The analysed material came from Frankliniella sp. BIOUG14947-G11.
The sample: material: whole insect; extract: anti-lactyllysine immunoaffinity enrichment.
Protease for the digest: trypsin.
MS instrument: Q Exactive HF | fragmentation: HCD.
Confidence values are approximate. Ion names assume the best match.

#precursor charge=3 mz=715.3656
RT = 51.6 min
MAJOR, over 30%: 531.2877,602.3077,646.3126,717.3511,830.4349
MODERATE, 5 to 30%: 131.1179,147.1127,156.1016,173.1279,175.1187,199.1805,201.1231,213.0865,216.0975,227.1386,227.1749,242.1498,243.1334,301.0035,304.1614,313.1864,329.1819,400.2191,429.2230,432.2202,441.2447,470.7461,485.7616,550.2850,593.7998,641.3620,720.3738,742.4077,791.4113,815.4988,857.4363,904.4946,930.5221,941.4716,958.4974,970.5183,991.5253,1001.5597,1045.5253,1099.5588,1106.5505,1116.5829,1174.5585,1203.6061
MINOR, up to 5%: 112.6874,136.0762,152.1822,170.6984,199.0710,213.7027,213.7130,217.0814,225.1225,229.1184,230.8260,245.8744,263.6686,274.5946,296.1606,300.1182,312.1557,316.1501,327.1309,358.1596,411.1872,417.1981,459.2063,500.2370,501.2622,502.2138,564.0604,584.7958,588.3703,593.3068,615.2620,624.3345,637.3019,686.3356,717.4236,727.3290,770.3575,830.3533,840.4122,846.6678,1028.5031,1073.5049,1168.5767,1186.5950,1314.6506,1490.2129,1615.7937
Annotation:
* 175.1187 = y1
* 199.0710 = TD-H2O internal
* 201.1231 = DL-CO internal
* 216.0975 = SQ internal
* 217.0814 = TD internal
* 225.1225 = b2-NH3
* 229.1184 = DL internal
* 242.1498 = b2
* 243.1334 = LE internal
* 296.1606 = b3-NH3
* 304.1614 = y2
* 313.1864 = b3
* 329.1819 = QK(+72.02) internal
* 358.1596 = DLE internal
* 400.2191 = AQK(+72.02) internal
* 417.1981 = K(+72.02)TD internal
* 429.2230 = b7++
* 432.2202 = y3
* 441.2447 = b4
* 459.2063 = TDLE internal
* 470.7461 = y8-H2O++
* 485.7616 = b8++
* 501.2622 = AQK(+72.02)T internal
* 531.2877 = y4
* 550.2850 = b9++
* 584.7958 = b10-H2O++
* 593.7998 = b10++
* 624.3345 = b5-NH3
* 641.3620 = b5
* 646.3126 = y5
* 717.3511 = y6
* 742.4077 = b6
* 830.4349 = y7
* 840.4122 = b7-NH3
* 857.4363 = b7
* 941.4716 = y8-NH3
* 958.4974 = y8
* 970.5183 = b8
* 1028.5031 = y9-NH3
* 1045.5253 = y9
* 1099.5588 = b9
* 1168.5767 = b10-H2O
* 1174.5585 = y10
* 1186.5950 = b10
* 1314.6506 = b11
Plausible peptides:
1. LQAQK(+72.02)TDLESQLADVQER: 0.90
Modified residues: lactylation on K5; Formula: C89H150N26O35; Calculated monoisotopic mass: 2143.0757 Da; Intensity explained: 63%; Cleavages seen: 16 of 17; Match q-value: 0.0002; Measured neutral mass: 2143.075 Da; Residues whose order the peaks leave open: L1-Q2